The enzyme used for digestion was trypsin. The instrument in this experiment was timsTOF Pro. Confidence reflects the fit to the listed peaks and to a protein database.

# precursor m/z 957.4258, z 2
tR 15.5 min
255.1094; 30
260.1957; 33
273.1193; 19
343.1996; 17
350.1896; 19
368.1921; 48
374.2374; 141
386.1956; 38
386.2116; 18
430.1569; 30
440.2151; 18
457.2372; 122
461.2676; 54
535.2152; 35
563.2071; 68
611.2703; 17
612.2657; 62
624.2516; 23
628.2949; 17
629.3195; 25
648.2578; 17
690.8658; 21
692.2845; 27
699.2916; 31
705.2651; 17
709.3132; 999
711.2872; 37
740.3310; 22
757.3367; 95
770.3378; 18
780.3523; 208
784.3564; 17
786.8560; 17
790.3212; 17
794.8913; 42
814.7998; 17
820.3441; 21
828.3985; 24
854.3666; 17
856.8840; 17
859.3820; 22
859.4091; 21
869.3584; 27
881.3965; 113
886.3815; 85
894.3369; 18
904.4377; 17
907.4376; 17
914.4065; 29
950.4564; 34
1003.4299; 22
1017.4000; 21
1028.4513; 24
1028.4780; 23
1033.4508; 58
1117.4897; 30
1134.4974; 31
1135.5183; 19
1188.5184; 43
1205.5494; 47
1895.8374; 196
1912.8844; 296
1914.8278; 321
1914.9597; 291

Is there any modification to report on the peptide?
The answer is yes: trioxidation on C14.

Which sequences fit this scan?
NASLAGNEEFTAPC[+47.9847]SNIK (confidence 90%)

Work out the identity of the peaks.
709.3132 = y6 | 780.3523 = y7 | 374.2374 = y3 | 457.2372 = b5 | 881.3965 = y8 | 757.3367 = b8 | 886.3815 = b9 | 563.2071 = int PC[+47.9847]SNI | 612.2657 = y5 | 1033.4508 = b10 | 461.2676 = y4 | 368.1921 = b4-18 | 1205.5494 = b12 | 1188.5184 = b12-17 | 386.1956 = b4 | 260.1957 = y2 | 1134.4974 = b11 | 255.1094 = b3-18 | 430.1569 = int GNEE | 1117.4897 = b11-17 | 692.2845 = y6-17 | 869.3584 = b9-17 | 1028.4780 = y9 | 273.1193 = b3 | 440.2151 = b5-17 | 628.2949 = b7 | 611.2703 = b7-17

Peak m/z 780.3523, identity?
The peak at m/z 780.3523 comes from y7, that is, the last 7 residues (APCSNIK), charge 1+.

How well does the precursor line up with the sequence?
Compared with the calculated m/z (957.4309), the error amounts to -5.3 ppm.

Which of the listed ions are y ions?
y2, y3, y4, y5, y6, y7, y8 and y9.